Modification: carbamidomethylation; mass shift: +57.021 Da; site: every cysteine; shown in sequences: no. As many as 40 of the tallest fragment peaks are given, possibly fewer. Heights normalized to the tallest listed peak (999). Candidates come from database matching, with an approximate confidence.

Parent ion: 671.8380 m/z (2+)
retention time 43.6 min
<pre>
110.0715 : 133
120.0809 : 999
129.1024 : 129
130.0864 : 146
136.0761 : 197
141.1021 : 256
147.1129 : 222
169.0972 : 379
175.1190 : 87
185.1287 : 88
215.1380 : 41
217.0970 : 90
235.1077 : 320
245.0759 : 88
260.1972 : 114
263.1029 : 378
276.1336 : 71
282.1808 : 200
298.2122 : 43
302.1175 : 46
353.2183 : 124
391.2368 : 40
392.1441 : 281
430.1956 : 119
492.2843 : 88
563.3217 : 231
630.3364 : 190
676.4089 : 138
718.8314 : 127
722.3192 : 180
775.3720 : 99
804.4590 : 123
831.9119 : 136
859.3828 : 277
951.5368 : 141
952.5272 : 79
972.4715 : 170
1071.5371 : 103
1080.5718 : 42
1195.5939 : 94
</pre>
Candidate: FDEFQIATMLK
Confidence: high, 99%
Alternative assignments: none
Molecular formula: C62H95N13O18S
Intensity explained: 55%
Cleavages seen: 10 of 10
Source protein: Serine/threonine-protein kinase 26 (STK26, Q9P289)
Protein positions: 116-126
Taxon: Homo sapiens
Precursor neutral mass: 1341.661 Da
Identified fragments: 120.08 -> Imm-F; 129.10 -> y1-H2O; 130.09 -> y1-NH3; 147.11 -> y1; 185.13 -> int(IA); 235.11 -> a2; 245.08 -> int(DE); 260.20 -> y2; 263.10 -> b2; 276.13 -> int(FQ); 391.24 -> y3; 392.14 -> b3; 492.28 -> y4; 563.32 -> y5; 676.41 -> y6; 804.46 -> y7; 951.54 -> y8; 1080.57 -> y9; 1195.59 -> y10

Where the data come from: In terms of species, the sample is from Homo sapiens. Acquired with HCD fragmentation.